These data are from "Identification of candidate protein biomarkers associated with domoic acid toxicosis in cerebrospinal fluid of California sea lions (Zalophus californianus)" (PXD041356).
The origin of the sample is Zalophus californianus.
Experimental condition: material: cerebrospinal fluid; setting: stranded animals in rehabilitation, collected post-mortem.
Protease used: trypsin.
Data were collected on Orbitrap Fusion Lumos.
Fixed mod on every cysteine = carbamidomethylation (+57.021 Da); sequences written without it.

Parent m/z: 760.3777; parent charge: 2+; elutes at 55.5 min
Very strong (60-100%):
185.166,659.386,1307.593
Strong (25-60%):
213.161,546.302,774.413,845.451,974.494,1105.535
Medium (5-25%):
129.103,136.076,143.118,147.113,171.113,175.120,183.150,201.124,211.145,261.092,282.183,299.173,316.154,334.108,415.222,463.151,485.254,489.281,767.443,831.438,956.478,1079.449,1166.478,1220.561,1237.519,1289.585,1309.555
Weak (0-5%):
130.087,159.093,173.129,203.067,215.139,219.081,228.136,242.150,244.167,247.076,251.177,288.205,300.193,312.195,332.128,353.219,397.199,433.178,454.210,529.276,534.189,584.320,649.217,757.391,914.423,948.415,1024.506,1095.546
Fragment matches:
- internal-IG-CO, 143.118
- internal-IG, 171.113
- internal-IS-CO, 173.129
- y1, 175.120
- a2, 185.166
- internal-IS, 201.124
- internal-SD, 203.067
- b2, 213.161
- internal-DM-CO, 219.081
- internal-NL, 228.136
- internal-DM, 247.076
- internal-ME, 261.092
- b3-H2O, 282.183
- y2, 288.205
- b3, 300.193
- internal-ISD, 316.154
- internal-MEA, 332.128
- internal-SDM, 334.108
- b4, 415.222
- internal-SDME, 463.151
- y4, 489.281
- y5-NH3, 529.276
- y5, 546.302
- y6, 659.386
- y7-NH3, 757.391
- y7, 774.413
- y8, 845.451
- y9-H2O, 956.478
- y9, 974.494
- y10, 1105.535
- y11, 1220.561
- y12-H2O, 1289.585
- y12, 1307.593
Rank 1: VISDMEADIGSNLR
Probability correct: 0.99
Mods: none
Theoretical neutral mass: 1518.7348 Da
Share of listed intensity explained: 78%
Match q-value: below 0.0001
Protein: Contactin-2 (CNTN2, A0A6J2EL89)
Protein positions: 332-345
Observed mass: 1518.741 Da